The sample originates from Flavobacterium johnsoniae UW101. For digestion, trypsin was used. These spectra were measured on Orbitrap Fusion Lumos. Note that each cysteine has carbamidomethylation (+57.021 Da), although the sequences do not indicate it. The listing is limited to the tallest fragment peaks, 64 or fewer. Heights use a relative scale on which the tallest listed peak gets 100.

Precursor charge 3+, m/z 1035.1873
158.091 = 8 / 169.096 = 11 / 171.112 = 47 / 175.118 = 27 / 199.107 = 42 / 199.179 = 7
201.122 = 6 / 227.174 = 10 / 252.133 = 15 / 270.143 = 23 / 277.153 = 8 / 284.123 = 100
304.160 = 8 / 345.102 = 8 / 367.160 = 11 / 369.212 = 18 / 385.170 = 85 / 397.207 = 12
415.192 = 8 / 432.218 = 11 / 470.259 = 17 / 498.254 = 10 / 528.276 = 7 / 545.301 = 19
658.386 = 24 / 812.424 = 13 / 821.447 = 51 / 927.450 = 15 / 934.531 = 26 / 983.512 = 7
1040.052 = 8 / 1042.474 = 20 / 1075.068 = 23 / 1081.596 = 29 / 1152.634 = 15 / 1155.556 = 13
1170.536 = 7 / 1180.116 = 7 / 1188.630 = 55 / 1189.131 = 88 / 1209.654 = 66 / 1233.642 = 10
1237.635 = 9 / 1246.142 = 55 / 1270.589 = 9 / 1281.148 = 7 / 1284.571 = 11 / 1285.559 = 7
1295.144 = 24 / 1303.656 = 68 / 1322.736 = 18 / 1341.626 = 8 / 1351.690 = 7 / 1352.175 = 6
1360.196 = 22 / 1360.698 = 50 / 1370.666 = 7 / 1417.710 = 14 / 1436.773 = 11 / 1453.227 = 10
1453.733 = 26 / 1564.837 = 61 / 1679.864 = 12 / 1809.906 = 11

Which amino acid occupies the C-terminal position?
Arginine (R)

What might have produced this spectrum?
TPADIN[Deamidated]DNIALREDGANLGAFLYLLQER (confidence 98%)

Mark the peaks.
| m/z | ion |
|---|---|
| 158.09 | y1-NH3 |
| 169.10 | internal PA |
| 171.11 | a2 |
| 175.12 | y1 |
| 199.11 | b2 |
| 199.18 | internal LL-CO |
| 227.17 | internal LL |
| 252.13 | b3-H2O |
| 270.14 | b3 |
| 277.15 | internal LY |
| 284.12 | internal PAD |
| 304.16 | y2 |
| 345.10 | internal N[Deamidated]DN |
| 367.16 | b4-H2O |
| 385.17 | b4 |
| 397.21 | internal PADI |
| 415.19 | y3-NH3 |
| 432.22 | y3 |
| 470.26 | a5 |
| 498.25 | b5 |
| 528.28 | y4-NH3 |
| 545.30 | y4 |
| 658.39 | y5 |
| 821.45 | y6 |
| 934.53 | y7 |
| 1075.07 | y19^2 |
| 1081.60 | y8 |
| 1152.63 | y9 |
| 1180.12 | y21-NH3^2 |
| 1188.63 | y21^2 |
| 1189.13 | y21^2 M+1 |
| 1209.65 | y10 |
| 1237.64 | y22-NH3^2 |
| 1246.14 | y22^2 |
| 1295.14 | y23-NH3^2 |
| 1303.66 | y23^2 |
| 1322.74 | y11 |
| 1351.69 | y24-NH3^2 |
| 1360.20 | y24^2 |
| 1360.70 | y24^2 M+1 |
| 1417.71 | y25^2 |
| 1436.77 | y12 |
| 1453.23 | y26^2 |
| 1453.73 | y26^2 M+1 |
| 1564.84 | y14 |
| 1679.86 | y15 |

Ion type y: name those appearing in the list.
y1, y2, y3, y4, y5, y6, y7, y8, y9, y10, y11, y12, y14, y15, y19, y21, y22, y23, y24, y25 and y26.